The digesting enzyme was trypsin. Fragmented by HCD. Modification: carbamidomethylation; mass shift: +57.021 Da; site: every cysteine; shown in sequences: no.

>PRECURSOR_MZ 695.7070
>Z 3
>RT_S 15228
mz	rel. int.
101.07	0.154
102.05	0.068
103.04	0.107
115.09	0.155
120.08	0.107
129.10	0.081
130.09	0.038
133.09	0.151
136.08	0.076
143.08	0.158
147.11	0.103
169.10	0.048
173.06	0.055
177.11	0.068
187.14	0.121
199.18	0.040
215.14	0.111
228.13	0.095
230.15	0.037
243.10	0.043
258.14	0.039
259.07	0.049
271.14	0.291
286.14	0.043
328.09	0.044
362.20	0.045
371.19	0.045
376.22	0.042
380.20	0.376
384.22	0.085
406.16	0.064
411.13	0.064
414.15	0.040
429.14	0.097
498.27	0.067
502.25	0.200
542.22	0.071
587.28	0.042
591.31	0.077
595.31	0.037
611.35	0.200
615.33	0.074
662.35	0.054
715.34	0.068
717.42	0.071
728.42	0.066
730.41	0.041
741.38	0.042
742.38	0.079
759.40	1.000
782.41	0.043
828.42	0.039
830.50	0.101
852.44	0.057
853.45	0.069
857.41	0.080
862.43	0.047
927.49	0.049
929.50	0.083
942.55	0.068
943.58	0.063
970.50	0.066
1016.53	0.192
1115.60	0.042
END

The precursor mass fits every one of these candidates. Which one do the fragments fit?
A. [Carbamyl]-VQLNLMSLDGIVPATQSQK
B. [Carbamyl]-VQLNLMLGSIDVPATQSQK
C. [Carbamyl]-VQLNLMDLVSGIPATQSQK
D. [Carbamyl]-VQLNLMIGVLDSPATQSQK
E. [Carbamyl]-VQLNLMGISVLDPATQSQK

Candidate C: [Carbamyl]-VQLNLMDLVSGIPATQSQK.

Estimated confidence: 0.99
Assignments: y1 +K at 147.11; y3 +SQ at 362.20; y5 +TQ at 591.31; y6 +A at 662.35; y7 +P at 759.40; y7++ at 380.20; y9 +GI at 929.50; y10 +S at 1016.53; y11 +V at 1115.60; b1 +[Carbamyl]-V at 143.08; b2 +Q at 271.14; b3 +L at 384.22; b4 +N at 498.27; b5 +L at 611.35; b6 +M at 742.38; b7 +D at 857.41; b8 +L at 970.50; y1-H2O at 129.10; y1-NH3 at 130.09; y2-NH3 at 258.14; y7-H2O at 741.38; y7-H2O++ at 371.19; a1 at 115.09; internal-PA at 169.10; internal-LN at 228.13; imm Q at 101.07